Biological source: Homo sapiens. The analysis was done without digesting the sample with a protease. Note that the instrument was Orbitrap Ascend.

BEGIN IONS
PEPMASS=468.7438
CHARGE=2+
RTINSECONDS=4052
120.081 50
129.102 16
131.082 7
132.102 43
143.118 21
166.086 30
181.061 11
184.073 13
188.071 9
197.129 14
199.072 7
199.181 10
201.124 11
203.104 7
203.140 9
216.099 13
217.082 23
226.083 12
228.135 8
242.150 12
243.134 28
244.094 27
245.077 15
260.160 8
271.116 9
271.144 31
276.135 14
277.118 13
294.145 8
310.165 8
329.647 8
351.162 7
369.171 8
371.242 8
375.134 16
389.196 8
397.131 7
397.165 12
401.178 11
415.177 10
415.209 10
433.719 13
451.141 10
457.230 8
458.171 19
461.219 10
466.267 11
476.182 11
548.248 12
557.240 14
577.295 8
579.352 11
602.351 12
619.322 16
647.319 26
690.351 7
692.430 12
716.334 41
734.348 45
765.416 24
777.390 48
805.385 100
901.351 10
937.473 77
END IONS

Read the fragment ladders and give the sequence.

Precursor record: m/z 468.7438 | charge 2+ | neutral mass 935.473 Da.

The b ions, taken from the N-terminus, build up from a proton (1.007):
b2 245.077: +244.070 = a gap consistent with D + E, or M(+15.99) + P
b3 401.178: +156.101 = R
b4 548.248: +147.070 = F
b5 647.319: +99.071 = V
b6 734.348: +87.029 = S
b7 805.385: +71.037 = A
Step from the final b ion to the whole peptide (MH+ - H2O): 113.08 = L/I

These steps get as far as {244.070}RFVSAL, leaving the gaps open. I and L are not distinguished.

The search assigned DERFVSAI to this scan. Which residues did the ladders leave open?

244.070 Da is DE, whose residues add up to 244.070.
Whole peptide: calculated 935.471 Da, measured 935.473.

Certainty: 99%
Peak identities:
y1 +I: 132.102
y2 +A: 203.140
b2 +DE: 245.077
b3 +R: 401.178
b4 +F: 548.248
b5 +V: 647.319
b6 +S: 734.348
b7 +A: 805.385
b6-H2O: 716.334
a2: 217.082
a5: 619.322
a7: 777.390
immonium F: 120.081